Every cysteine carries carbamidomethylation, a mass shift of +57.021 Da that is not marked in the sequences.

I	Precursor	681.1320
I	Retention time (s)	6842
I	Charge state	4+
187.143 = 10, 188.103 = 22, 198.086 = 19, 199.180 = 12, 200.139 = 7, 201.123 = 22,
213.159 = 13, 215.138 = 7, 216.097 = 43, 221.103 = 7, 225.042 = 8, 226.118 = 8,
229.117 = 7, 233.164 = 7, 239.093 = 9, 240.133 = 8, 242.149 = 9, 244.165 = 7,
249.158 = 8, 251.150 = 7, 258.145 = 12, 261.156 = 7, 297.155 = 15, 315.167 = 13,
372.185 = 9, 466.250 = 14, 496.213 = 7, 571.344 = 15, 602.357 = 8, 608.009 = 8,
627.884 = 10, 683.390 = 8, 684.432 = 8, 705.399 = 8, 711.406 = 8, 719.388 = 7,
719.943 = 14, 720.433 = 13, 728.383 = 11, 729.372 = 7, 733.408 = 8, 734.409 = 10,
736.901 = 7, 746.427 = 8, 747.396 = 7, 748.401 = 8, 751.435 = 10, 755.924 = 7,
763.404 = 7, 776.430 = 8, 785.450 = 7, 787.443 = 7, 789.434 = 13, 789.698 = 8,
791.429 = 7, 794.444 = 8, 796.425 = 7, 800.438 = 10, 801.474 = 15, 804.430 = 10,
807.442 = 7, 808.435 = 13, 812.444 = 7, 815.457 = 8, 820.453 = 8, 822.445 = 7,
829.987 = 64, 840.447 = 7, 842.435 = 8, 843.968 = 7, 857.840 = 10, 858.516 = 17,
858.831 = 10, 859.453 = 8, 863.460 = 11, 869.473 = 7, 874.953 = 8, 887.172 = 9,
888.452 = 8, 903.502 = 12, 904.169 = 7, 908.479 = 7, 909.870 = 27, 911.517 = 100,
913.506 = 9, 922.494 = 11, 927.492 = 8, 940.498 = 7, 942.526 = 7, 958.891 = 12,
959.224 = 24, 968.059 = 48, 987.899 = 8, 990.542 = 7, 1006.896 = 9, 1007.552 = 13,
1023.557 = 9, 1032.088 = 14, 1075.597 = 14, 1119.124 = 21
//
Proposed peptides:
  NTVGLSSQLYGYALLGKVELQRGVR (near certain)
PTMs: none
Formula: C121H201N35O36
Calculated monoisotopic mass: 2720.4973 Da
Share of listed intensity explained: 40%
Residues whose order the peaks leave open: N1-T2, G16-R25
Identified fragments:
mz,ion
571.344,y10 2+
627.884,y11 2+ +L
684.432,y12 2+ +L
719.943,y13 2+ +A
801.474,y14 2+ +Y
829.987,y15 2+ +G
911.517,y16 2+ +Y
608.009,y16 3+
968.059,y17 2+ +L
1032.088,y18 2+ +Q
1075.597,y19 2+ +S
1119.124,y20 2+ +S
746.427,y20 3+
216.097,b2 +NT
315.167,b3 +V
372.185,b4 +G
198.086,b2-H2O
297.155,b3-H2O
874.953,b17-NH3 2+
188.103,a2
240.133,internal TVG-H2O
258.145,internal TVG

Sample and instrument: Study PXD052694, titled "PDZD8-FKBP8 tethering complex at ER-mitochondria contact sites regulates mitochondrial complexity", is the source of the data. Sample origin: Mus musculus. Sample details: strain: Neuro2a; material: cells; genotype: Pdzd8-V5-TurboID knock-in; treatment: biotin; dose: 50 µM; time: 30 min; medium: DMEM complete; extract: streptavidin-enriched biotinylated peptides. Digested with trypsin. The instrument in this experiment was Q Exactive.